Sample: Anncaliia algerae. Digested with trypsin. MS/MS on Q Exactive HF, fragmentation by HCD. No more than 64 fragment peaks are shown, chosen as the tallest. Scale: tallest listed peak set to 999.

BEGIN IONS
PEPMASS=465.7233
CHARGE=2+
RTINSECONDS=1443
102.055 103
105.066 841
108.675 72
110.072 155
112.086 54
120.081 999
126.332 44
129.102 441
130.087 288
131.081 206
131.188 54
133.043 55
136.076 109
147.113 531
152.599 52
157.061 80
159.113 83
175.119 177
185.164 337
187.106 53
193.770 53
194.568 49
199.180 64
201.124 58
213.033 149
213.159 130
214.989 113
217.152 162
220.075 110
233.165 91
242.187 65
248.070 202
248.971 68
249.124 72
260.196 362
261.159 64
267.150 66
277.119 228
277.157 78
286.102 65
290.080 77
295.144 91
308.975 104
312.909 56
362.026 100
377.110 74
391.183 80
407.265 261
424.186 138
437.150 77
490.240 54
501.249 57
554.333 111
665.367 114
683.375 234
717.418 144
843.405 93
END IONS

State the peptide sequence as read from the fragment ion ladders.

The neutral mass of the precursor (m/z 465.7233, 2+) is 929.432 Da.

In the y series, reading runs from the C-terminus and begins at water plus a proton (19.018):
y1 147.113: +128.095 = K
y2 260.196: +113.083 = L/I
y3 407.265: +147.069 = F
y4 554.333: +147.068 = F
y5 683.375: +129.042 = E
y6 843.405: +160.030 = C(+57.02)
Beyond the last y ion, up to the whole peptide (MH+): 87.03 = S

The b series is read from the N-terminus and starts from a proton (1.007):
b2 248.070: +247.063 = a gap that fits C(+57.02) + S (order open)
b3 377.110: +129.040 = E

matched_peptide = SC[+57.0215]EFFLK; calculated_mass = 929.432 Da. Telling L from I takes more than these masses.

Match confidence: very high
Ions assigned: 102.055 immonium E | 120.081 immonium F | 129.102 y1-H2O | 130.087 y1-NH3 | 133.043 immonium C(cam) | 147.113 y1 | 220.075 a2 | 242.187 y2-H2O | 248.070 b2 | 260.196 y2 | 377.110 b3 | 407.265 y3 | 424.186 internal EFF | 437.150 internal C[+57.0215]EF | 554.333 y4 | 665.367 y5-H2O | 683.375 y5 | 843.405 y6